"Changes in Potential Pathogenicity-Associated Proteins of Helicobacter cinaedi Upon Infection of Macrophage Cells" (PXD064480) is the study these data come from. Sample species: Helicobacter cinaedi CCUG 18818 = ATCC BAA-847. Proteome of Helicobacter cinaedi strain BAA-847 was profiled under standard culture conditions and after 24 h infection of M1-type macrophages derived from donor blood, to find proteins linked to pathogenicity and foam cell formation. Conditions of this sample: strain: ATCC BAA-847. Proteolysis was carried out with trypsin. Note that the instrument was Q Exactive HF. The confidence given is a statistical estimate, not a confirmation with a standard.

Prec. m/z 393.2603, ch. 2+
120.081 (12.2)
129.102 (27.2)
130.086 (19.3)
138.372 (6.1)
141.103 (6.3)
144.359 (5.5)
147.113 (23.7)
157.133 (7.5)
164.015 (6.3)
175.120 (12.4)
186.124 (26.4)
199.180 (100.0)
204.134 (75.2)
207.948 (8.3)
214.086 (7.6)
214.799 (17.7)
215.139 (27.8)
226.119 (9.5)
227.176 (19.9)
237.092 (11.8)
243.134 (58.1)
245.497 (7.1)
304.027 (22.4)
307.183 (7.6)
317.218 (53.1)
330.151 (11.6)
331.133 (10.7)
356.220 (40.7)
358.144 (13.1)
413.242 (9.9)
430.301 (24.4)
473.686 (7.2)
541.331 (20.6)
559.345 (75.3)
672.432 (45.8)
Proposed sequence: LLELLGK (near certain, 99%)
Mods: none
Formula: C37H68N8O10
Error: +0.3 ppm
Bond coverage: 6 of 6
Species: Helicobacter cinaedi
Precursor neutral mass: 784.506 Da
Fragment assignments: 129.102 y1-H2O, 130.086 y1-NH3, 147.113 y1, 186.124 y2-H2O, 199.180 a2, 204.134 y2, 215.139 internal LE-CO, 227.176 b2, 243.134 internal LE, 317.218 y3, 356.220 b3, 413.242 internal ELLG, 430.301 y4, 541.331 y5-H2O, 559.345 y5, 672.432 y6